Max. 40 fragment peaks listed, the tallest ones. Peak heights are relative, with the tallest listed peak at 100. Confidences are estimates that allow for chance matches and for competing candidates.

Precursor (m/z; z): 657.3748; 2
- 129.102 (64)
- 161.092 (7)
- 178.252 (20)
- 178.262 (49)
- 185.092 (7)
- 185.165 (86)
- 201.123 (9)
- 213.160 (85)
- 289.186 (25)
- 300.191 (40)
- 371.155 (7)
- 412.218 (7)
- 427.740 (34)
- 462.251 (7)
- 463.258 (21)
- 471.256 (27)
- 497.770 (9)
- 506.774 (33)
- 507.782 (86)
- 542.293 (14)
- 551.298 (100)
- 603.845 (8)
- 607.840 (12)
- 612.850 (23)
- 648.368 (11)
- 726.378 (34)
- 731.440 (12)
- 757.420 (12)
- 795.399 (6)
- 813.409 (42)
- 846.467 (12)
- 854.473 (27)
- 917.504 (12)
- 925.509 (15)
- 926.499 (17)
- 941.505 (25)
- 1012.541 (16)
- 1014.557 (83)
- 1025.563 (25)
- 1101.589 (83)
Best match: VLSPADKTNVKAA [99%]
Mods: none
Chemical formula: C57H100N16O19
Monoisotopic mass: 1312.7351 Da
Cleavages seen: 10 of 12
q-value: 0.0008
Species: Homo sapiens
Fragment matches:
  161.092 y2
  289.186 y3
  731.440 y7
  846.467 y8
  917.504 y9
  1014.557 y10
  507.782 y10^2
  1101.589 y11
  551.298 y11^2
  607.840 y12^2
  213.160 b2
  300.191 b3
  926.499 b9
  1025.563 b10
  612.850 b12^2
  542.293 y11-18^2
  603.845 b12-18^2
  185.165 a2
  648.368 prec-18^2
  185.092 internal SP
  201.123 internal LS
  371.155 internal SPAD
  412.218 internal PADK

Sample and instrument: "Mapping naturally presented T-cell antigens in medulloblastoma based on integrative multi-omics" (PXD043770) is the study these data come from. This sample is of Homo sapiens origin. Sample conditions: material: brain tumor tissue; clinical group: medulloblastoma; extract: HLA class II immunoprecipitation (Tü39 and L243). Protease digestion: not performed. How were the spectra acquired? On Orbitrap Fusion Lumos, using HCD.